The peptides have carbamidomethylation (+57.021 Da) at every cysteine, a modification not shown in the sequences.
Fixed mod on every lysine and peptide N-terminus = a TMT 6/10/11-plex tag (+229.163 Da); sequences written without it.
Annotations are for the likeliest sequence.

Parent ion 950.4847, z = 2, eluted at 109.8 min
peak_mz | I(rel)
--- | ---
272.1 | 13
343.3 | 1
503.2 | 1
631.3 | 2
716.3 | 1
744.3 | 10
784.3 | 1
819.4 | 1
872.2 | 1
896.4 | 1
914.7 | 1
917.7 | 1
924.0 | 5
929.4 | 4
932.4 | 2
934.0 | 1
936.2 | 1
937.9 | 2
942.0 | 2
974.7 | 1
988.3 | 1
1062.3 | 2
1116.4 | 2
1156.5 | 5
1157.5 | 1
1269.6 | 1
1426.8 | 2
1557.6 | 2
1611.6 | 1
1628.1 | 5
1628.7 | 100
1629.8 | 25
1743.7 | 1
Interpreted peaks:
y(2)+	272.1
y(9)+	1156.5
y(12)+	1557.6
b(2)+	503.2
b(3)+	631.3
b(4)+	744.3
b(9)+	1426.8
b(11)+	1628.7
y(9)+ iso1	1157.5
b(11)+ iso1	1629.8
Peptide matches:
* LCQLPFQYFSDPR | 99%
Modifications: only the fixed ones
Molecular formula: C85[13C]4H131N20[15N]O23S
Precursor error: -0.2 ppm
Share of listed intensity explained: 79%
Bonds covered: 6 of 12
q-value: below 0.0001
Species: Mus musculus
Neutral mass: 1898.955 Da

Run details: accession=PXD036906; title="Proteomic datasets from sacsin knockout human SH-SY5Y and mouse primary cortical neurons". The origin of the sample is Mus musculus. enzyme=trypsin. Fragmentation technique: CID. The fragment scans are low resolution (about ±0.5 m/z).